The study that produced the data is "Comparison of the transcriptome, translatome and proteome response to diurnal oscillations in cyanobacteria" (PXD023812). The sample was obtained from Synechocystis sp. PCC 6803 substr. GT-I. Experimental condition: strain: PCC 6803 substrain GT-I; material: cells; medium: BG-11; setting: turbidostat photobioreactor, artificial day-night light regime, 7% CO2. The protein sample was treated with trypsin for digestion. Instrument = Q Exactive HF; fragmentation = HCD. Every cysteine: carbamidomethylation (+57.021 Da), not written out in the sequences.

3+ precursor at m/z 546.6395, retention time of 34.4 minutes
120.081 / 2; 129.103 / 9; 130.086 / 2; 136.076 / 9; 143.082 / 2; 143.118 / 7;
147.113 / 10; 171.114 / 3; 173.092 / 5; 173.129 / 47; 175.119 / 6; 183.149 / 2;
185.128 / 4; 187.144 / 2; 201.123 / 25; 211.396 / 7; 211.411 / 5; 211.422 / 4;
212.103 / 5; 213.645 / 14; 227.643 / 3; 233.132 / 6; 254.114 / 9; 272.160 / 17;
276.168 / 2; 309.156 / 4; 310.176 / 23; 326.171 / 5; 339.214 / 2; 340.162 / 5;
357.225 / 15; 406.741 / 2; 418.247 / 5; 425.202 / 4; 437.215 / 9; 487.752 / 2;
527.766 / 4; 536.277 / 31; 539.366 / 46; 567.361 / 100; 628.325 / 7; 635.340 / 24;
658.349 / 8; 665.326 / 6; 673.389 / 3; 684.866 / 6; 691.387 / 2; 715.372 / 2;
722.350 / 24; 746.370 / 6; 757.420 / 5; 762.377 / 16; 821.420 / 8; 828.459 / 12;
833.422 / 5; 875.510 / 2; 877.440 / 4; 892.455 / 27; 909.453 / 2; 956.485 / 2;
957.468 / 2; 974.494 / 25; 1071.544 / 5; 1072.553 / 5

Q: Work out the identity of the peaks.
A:
| m/z | ion |
|---|---|
| 147.113 | y1 +K |
| 310.176 | y2 +Y |
| 425.202 | y3 +D |
| 635.340 | y5 +PI |
| 877.440 | y7 +NQ |
| 974.494 | y8 +P |
| 487.752 | y8^2 |
| 1071.544 | y9 +P |
| 536.277 | y9^2 |
| 684.866 | y12^2 +SPL |
| 357.225 | b3 +RLS |
| 227.643 | b4^2 +P |
| 567.361 | b5 +L |
| 875.510 | b8 +PPN |
| 129.103 | y1-H2O |
| 130.086 | y1-NH3 |
| 746.370 | y6-NH3 |
| 956.485 | y8-H2O |
| 957.468 | y8-NH3 |
| 527.766 | y9-NH3^2 |
| 339.214 | b3-H2O |
| 539.366 | a5 |
| 173.129 | int. LS-CO |
| 201.123 | int. LS |
| 212.103 | int. PN |
| 309.156 | int. PPN |
| 326.171 | int. PID |
| 340.162 | int. PNQ |
| 437.215 | int. PPNQ |
| 665.326 | int. PNQPID |
| 136.076 | imm Y |
| 1072.553 | y9 13C |

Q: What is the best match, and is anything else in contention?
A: RLSPLPPNQPIDYK
Confidence: 0.99
Could also be: none in contention

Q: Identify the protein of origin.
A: Small ribosomal subunit protein bS18 (rpsR, P48946), residues 7 to 20.

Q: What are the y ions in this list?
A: y1, y2, y3, y5, y7, y8, y9 and y12.